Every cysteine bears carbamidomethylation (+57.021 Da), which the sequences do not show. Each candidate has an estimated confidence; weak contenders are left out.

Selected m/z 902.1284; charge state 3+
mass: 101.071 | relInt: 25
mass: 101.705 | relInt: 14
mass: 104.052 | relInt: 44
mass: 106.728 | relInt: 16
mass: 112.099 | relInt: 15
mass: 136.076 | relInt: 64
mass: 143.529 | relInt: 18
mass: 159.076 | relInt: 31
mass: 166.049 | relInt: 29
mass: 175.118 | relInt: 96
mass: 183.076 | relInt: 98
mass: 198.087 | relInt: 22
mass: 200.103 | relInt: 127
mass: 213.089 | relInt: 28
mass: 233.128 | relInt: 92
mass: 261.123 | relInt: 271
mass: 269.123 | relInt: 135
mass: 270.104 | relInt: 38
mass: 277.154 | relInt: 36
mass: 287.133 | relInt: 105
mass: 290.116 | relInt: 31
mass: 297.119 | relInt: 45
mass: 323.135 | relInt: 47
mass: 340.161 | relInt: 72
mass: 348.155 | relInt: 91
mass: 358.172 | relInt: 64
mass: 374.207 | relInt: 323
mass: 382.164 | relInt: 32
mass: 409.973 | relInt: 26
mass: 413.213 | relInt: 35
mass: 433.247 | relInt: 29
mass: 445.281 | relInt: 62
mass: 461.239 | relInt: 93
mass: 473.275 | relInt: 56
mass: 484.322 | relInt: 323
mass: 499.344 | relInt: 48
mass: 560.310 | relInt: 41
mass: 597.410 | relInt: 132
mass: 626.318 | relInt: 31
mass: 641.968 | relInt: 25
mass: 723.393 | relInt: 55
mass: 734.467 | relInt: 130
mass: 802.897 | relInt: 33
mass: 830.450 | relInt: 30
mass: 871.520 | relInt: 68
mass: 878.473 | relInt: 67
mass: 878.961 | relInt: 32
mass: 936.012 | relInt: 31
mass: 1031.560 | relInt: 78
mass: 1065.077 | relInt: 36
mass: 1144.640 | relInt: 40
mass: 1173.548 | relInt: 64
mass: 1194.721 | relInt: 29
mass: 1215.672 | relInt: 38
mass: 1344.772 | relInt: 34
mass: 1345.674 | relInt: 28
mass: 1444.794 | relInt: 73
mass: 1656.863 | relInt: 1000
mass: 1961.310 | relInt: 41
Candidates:
- AQSAMSPYLVPDTQALCHHLPVIR (high)
Elemental formula: C119H190N34O34S2 | Theoretical neutral mass: 2703.3625 Da | Precursor error: +0.3 ppm | Bonds covered: 15 of 23 | Order not shown by the fragments: A1-Q2, M5-S6, P7-L9, P11-D12, T13-Q14, P21-I23
Ion assignments: 1656.863 = y14, 484.322 = y4, 374.207 = int(PYL), 261.123 = int(PY), 269.123 = b3-H2O, 597.410 = y5, 734.467 = y6, 200.103 = b2, 287.133 = b3, 183.076 = b2-NH3, 175.118 = y1, 461.239 = int(SPYL), 233.128 = int(PY-CO), 348.155 = int(SPY), 1031.560 = y8, 1444.794 = y12, 340.161 = b4-H2O, 871.520 = y7, 878.473 = y15++, 358.172 = b4, 136.076 = Y immonium, 473.275 = int(PYLV), 104.052 = M immonium, 1144.640 = y9, 1215.672 = y10, 270.104 = b3-NH3, 1065.077 = y18++, 277.154 = int(YL), 159.076 = int(SA), 290.116 = int(SAM), 626.318 = int(PDTQAL), 213.089 = int(PD), 101.071 = Q immonium

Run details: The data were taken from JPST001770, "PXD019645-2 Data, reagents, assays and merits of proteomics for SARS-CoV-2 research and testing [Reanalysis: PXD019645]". Proteolytic enzyme: trypsin. Tandem mass spectra were obtained on Orbitrap Fusion Lumos.